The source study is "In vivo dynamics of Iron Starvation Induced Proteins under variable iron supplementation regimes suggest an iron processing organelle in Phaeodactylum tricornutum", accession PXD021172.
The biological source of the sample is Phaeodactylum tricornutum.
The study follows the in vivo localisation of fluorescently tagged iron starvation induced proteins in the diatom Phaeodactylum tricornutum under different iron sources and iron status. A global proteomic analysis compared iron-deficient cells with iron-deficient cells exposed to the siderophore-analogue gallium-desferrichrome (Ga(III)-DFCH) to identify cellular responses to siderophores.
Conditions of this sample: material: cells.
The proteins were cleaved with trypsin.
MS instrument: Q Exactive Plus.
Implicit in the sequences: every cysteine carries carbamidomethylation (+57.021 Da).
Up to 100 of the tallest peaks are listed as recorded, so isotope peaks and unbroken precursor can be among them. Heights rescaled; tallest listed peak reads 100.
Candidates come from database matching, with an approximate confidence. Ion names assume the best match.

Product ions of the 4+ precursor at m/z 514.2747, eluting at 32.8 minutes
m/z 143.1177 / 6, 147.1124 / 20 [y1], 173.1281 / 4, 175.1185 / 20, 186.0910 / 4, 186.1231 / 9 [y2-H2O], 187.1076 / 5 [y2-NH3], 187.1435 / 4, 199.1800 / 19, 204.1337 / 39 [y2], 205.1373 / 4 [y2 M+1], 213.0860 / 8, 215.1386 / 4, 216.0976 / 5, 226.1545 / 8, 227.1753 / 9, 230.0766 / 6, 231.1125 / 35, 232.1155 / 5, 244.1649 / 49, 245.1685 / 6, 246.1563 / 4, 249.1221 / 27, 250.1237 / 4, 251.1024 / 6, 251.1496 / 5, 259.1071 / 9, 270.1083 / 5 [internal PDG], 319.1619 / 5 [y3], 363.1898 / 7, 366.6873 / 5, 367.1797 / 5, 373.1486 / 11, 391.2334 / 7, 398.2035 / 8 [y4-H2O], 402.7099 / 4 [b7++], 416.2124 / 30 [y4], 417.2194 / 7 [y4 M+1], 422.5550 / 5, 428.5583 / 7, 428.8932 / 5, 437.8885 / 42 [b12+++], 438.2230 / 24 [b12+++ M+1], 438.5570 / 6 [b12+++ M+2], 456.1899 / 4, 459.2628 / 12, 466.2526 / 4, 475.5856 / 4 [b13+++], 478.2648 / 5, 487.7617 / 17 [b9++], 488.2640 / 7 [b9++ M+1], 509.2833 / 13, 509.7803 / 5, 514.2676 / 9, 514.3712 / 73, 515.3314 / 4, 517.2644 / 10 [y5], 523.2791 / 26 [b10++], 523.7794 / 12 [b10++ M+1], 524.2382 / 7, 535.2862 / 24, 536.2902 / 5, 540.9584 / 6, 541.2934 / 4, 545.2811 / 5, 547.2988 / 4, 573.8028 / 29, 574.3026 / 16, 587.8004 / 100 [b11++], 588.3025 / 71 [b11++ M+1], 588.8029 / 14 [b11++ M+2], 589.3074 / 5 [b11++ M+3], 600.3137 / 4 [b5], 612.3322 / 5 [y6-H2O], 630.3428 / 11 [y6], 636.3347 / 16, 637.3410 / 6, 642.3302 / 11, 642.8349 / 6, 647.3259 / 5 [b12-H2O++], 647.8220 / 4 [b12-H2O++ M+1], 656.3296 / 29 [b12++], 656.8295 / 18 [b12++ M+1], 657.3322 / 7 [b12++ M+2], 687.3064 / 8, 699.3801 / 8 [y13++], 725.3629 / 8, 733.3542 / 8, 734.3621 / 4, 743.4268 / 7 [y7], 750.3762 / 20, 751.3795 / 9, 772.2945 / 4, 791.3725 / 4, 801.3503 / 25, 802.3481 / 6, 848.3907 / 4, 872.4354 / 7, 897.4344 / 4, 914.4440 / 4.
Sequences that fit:
- RRTEGGFLGAEHILTPDGK 99%
Modifications: none; Calculated monoisotopic mass: 2053.0705 Da; Matched intensity: 46%; Source protein: Aminomethyltransferase (GDCT, B7S451); Residues: 310-328; Taxon: Phaeodactylum tricornutum; Order not shown by the fragments: R1-G5, L8-G9
Likely also present: EFNTGSFPK, charge 2, m/z 513.75; its peaks: y2 244.1649, y3 391.2334, y4 478.2648, y5 535.2862, y6 636.3347, y7 750.3762